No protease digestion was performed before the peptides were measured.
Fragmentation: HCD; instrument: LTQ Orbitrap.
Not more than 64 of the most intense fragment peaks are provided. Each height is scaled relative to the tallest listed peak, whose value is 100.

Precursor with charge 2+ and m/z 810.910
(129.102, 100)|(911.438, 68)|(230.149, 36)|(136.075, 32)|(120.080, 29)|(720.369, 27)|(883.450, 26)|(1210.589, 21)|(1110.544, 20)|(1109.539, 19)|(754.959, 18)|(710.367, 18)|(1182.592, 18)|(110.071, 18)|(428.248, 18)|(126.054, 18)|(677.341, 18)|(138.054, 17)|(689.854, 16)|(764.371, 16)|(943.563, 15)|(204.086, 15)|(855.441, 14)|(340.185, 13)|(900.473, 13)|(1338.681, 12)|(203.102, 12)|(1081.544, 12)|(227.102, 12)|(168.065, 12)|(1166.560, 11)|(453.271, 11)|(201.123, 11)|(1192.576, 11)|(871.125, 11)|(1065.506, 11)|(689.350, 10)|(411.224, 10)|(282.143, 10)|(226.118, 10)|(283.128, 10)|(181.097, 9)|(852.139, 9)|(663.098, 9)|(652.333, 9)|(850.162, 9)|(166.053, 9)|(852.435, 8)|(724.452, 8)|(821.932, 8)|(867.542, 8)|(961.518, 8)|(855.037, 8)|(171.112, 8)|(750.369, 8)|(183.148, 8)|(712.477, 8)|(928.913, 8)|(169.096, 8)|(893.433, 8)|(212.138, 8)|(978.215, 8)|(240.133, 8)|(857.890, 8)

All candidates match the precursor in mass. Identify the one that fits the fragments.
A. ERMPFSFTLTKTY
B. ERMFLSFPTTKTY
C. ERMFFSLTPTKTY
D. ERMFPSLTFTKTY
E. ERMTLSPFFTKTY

B fits best.

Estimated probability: 99%
Fragment assignments:
- 283.128: y2
- 411.224: y3
- 710.367: y6
- 677.341: b5
- 764.371: b6
- 911.438: b7
- 1109.539: b9
- 1210.589: b10
- 1338.681: b11
- 720.369: b12++
- 893.433: b7-H2O
- 1192.576: b10-H2O
- 883.450: a7
- 1081.544: a9
- 1182.592: a10
- 428.248: internal-PTTK
- 120.080: imm. F
- 136.075: imm. Y
- 1110.544: b9 isotope